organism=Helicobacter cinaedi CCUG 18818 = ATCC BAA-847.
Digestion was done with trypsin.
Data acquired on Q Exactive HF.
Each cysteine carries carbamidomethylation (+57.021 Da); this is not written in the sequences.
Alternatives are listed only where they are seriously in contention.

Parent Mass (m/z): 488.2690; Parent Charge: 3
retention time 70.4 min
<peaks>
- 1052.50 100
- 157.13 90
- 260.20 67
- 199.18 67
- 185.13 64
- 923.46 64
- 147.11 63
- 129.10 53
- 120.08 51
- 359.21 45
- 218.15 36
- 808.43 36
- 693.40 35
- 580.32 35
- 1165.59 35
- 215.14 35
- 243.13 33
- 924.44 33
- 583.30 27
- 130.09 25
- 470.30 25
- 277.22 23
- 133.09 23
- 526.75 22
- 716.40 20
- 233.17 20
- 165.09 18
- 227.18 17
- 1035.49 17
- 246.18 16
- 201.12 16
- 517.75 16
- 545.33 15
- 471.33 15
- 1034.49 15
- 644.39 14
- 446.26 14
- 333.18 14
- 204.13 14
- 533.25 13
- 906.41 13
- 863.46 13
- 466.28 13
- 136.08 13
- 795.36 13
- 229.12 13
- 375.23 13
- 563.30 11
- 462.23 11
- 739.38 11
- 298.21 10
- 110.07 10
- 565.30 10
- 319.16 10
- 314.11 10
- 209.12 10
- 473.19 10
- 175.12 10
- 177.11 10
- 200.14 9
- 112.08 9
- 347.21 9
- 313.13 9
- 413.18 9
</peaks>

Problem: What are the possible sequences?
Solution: IAIIEDDINYRK - 99%

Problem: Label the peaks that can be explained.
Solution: y1 (147.11) | y3 (466.28) | y4 (580.32) | y5 (693.40) | y5^2 (347.21) | y6 (808.43) | y7 (923.46) | y7^2 (462.23) | y8 (1052.50) | y8^2 (526.75) | y9 (1165.59) | y9^2 (583.30) | b2 (185.13) | b3 (298.21) | y1-H2O (129.10) | y1-NH3 (130.09) | y4-NH3 (563.30) | y8-H2O (1034.49) | y8-H2O^2 (517.75) | a2 (157.13) | int(II-CO) (199.18) | int(DI-CO) (201.12) | int(IE-CO) (215.14) | int(II) (227.18) | int(DI) (229.12) | int(IE) (243.13) | int(IEDD) (473.19) | Y immonium (136.08) | y8-H2O iso1 (1035.49)

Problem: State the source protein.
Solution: Transcriptional activator (flgR, A0AAI8MMB7), residues 3 to 14 (shared; other genes: 1).

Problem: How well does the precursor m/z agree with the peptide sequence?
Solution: +1.7 ppm, based on a calculated m/z of 488.2682.

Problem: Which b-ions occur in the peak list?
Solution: b2 and b3.